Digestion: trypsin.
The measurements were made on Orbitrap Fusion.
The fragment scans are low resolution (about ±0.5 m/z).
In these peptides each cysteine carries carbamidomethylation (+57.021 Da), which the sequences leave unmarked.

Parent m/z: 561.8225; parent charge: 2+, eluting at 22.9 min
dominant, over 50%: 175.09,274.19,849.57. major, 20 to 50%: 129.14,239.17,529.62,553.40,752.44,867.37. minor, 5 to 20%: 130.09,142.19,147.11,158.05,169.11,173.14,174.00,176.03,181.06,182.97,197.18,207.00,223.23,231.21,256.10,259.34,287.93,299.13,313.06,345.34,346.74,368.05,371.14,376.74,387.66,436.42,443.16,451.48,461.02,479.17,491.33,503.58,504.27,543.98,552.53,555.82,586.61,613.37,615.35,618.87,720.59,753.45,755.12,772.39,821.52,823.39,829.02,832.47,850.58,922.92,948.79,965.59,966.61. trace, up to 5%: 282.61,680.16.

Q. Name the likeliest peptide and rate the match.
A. VRDHVLEVR, 99%

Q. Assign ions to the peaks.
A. 158.05 [y1-NH3], 175.09 [y1], 239.17 [b2-NH3], 256.10 [b2], 274.19 [y2], 371.14 [b3], 376.74 [y6^2], 491.33 [b4-NH3], 615.35 [y5], 720.59 [b6], 752.44 [y6], 753.45 [y6 M+1], 832.47 [b7-NH3], 849.57 [b7], 850.58 [b7 M+1], 867.37 [y7]

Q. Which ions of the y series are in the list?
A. y1, y2, y5, y6 and y7.

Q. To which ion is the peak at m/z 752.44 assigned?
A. m/z 752.44: y6, the last 6 residues (HVLEVR), charge 1+.